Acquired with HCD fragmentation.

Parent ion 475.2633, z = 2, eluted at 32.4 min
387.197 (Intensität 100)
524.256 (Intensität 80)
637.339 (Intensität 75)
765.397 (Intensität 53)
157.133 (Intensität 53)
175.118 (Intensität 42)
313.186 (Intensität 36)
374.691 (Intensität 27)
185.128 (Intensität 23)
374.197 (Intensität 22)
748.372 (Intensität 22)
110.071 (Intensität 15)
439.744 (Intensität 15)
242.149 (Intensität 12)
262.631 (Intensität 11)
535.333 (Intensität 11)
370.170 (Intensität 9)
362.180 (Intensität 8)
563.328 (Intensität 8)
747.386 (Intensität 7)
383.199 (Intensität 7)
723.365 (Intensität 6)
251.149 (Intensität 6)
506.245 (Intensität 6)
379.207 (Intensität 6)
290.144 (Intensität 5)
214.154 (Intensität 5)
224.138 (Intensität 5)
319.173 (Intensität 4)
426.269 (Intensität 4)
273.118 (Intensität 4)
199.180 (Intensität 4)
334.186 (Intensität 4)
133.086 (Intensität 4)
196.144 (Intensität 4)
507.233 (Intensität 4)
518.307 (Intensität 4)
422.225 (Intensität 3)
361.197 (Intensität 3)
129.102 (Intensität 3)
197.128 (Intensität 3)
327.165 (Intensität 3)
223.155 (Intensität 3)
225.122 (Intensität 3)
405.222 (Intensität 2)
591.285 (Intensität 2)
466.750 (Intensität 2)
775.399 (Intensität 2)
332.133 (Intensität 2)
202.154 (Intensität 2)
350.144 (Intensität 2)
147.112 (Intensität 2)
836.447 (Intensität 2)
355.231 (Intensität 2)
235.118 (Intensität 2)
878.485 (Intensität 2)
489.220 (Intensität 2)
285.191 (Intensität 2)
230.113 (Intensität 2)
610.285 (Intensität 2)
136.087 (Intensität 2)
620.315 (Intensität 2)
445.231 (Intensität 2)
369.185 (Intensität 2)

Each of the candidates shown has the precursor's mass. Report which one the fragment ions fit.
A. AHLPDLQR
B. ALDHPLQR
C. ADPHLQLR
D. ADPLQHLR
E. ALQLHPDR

The answer is E.

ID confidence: high
Fragment ions:
110.071 → imm. H
157.133 → a2
175.118 → y1
185.128 → b2
214.154 → int. LQ-CO
223.155 → int. LH-CO
235.118 → int. HP
242.149 → int. LQ
251.149 → int. LH
262.631 → y4++
273.118 → y2-NH3
285.191 → a3
290.144 → y2
313.186 → b3
319.173 → y5++
350.144 → int. HPD
355.231 → int. LQL
369.185 → y3-H2O
370.170 → y3-NH3
374.197 → y6-H2O++
374.691 → y6-NH3++
379.207 → int. QLH
383.199 → y6++
387.197 → y3
426.269 → b4
439.744 → y7++
466.750 → prec-NH3++
506.245 → y4-H2O
507.233 → y4-NH3
524.256 → y4
535.333 → a5
563.328 → b5
620.315 → y5-NH3
637.339 → y5
747.386 → y6-H2O
748.372 → y6-NH3
765.397 → y6
775.399 → b7
878.485 → y7